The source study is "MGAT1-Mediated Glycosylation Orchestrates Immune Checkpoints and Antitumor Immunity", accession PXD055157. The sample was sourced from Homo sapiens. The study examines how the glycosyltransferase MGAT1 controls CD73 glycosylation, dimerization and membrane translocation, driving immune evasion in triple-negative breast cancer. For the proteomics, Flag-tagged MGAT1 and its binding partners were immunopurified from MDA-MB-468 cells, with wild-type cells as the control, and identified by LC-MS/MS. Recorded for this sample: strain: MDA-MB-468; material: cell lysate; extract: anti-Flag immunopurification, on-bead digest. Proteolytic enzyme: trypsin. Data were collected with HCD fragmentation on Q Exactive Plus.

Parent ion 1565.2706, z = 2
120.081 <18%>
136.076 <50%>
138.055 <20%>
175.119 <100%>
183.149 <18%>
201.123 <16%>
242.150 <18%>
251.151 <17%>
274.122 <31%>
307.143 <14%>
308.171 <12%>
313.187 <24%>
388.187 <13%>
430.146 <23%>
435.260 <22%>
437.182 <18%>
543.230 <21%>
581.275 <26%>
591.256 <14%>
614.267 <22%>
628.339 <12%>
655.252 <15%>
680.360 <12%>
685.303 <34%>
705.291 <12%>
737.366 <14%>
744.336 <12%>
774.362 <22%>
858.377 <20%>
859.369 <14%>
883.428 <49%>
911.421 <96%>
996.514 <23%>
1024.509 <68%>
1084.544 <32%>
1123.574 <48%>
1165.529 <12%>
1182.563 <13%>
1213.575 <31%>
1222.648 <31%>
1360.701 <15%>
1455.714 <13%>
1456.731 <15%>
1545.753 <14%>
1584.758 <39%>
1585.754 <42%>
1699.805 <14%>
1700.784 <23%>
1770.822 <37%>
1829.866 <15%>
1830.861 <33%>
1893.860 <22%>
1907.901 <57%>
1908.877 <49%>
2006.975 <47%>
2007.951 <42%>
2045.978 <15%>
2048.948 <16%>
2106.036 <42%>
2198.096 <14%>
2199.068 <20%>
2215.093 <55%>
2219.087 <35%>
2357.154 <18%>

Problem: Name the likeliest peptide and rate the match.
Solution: LAQMC(+57.02)GLHIVVHADELEELINYYQDR - 0.99

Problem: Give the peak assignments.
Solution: immonium Y = 136.08, y1 = 175.12, internal-LH = 251.15, internal-GLH = 308.17, b3 = 313.19, y4 = 581.28, y5 = 744.34, b7 = 774.36, y6 = 858.38, a8 = 883.43, b8 = 911.42, a9 = 996.51, b9 = 1024.51, y8 = 1084.54, b10 = 1123.57, y9 = 1213.58, b11 = 1222.65, y11 = 1455.71, b14 = 1545.75, y12 = 1584.76, y12 isotope = 1585.75, y13 = 1699.81, y14 = 1770.82, y15 = 1907.90, y16 = 2006.98, b18 = 2045.98, y17 = 2106.04, y18 = 2219.09